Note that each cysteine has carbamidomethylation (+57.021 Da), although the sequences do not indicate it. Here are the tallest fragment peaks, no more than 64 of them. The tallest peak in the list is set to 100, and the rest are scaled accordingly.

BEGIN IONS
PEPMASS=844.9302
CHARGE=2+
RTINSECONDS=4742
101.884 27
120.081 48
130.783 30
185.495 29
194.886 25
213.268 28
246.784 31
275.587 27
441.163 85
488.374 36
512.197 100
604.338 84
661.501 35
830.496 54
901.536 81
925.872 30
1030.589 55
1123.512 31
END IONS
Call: [-17.0265]-QVDDAFEALITLTNR - fairly confident
Modifications: cyclisation to pyroglutamate on the N-terminus; Monoisotopic mass: 1687.8417 Da; Mass error: +2.4 ppm; Share of listed intensity explained: 60%; Bond coverage: 6 of 14; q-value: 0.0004; Observed mass: 1687.846 Da; Order taken from the database: Q1-D4, T11-R15
Fragment assignments: b5 at 512.197 | b4 at 441.163 | y5 at 604.338 | y8 at 901.536 | y9 at 1030.589 | y7 at 830.496 | imm. F at 120.081

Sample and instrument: Digest: trypsin.